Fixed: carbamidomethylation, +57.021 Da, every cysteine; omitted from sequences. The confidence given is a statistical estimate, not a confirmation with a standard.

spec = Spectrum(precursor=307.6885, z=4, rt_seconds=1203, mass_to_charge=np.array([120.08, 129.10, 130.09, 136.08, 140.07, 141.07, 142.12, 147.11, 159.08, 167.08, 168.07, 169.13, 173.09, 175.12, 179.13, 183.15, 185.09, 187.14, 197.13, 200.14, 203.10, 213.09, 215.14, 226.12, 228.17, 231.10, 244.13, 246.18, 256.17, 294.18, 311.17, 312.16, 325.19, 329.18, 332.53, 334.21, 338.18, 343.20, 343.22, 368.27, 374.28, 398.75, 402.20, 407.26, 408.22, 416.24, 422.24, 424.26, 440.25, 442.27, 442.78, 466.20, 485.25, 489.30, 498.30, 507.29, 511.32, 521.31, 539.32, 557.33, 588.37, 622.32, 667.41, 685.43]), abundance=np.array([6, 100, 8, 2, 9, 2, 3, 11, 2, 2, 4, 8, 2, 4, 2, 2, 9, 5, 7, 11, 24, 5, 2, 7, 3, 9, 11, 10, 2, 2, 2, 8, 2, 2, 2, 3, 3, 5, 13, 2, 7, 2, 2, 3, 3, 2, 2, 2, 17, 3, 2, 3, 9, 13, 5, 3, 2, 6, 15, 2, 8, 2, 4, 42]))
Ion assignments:
y1-H2O: 129.10
y1-NH3: 130.09
y1: 147.11
y3-NH3++: 179.13
a2: 187.14
b2-H2O: 197.13
b2: 215.14
y2-H2O: 228.17
y2: 246.18
internal EAK-H2O: 311.17
internal PVD: 312.16
internal EAK: 329.18
y6-H2O++: 334.21
internal VDK: 343.20
y6++: 343.22
y3: 374.28
y7-NH3++: 398.75
y7++: 407.26
internal KPVD: 440.25
internal VDKV: 442.27
y8++: 442.78
y4: 489.30
y9-H2O++: 498.30
internal PVDKV: 539.32
y5: 588.37
y6-H2O: 667.41
y6: 685.43
What it could be: {"LTEAKPVDKVK": "secure, 99%"}
Formula: C55H98N14O17 | Bonds covered: 9 of 10 | Protein: Large ribosomal subunit protein bL12m (MRPL12, P52815) | Protein positions: 134-144 | Observed mass: 1226.725 Da

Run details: The sample material stems from Homo sapiens. Digestion was done with trypsin. Frag. method: HCD.